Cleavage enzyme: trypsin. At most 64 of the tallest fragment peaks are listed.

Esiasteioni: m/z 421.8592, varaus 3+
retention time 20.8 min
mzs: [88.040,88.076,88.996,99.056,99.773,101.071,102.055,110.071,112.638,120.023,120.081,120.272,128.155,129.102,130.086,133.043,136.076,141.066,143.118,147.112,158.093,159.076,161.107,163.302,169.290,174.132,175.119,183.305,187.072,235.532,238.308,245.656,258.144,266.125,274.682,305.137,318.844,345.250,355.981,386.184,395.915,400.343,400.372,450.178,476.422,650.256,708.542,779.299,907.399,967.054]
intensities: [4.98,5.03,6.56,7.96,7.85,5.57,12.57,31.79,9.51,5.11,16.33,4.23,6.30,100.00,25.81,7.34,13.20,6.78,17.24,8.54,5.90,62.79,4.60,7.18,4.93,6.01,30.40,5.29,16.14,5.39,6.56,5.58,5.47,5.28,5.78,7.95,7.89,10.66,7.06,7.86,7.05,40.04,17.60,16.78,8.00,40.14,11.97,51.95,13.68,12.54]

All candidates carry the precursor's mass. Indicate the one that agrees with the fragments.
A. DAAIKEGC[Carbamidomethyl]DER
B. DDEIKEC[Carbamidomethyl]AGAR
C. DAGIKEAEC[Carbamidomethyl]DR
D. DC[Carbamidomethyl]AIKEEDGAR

Candidate C. Matched b and y ions stand at 2 for A, 1 for B, 6 for C and 1 for D.

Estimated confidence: 0.99
Assignments: {"88.040": "a(1)", "102.055": "E immonium", "133.043": "C(cam) immonium", "158.093": "y(1)-NH3", "159.076": "a(2)", "175.119": "y(1)", "187.072": "b(2)", "450.178": "y(3)", "650.256": "y(5)", "779.299": "y(6)", "907.399": "y(7)"}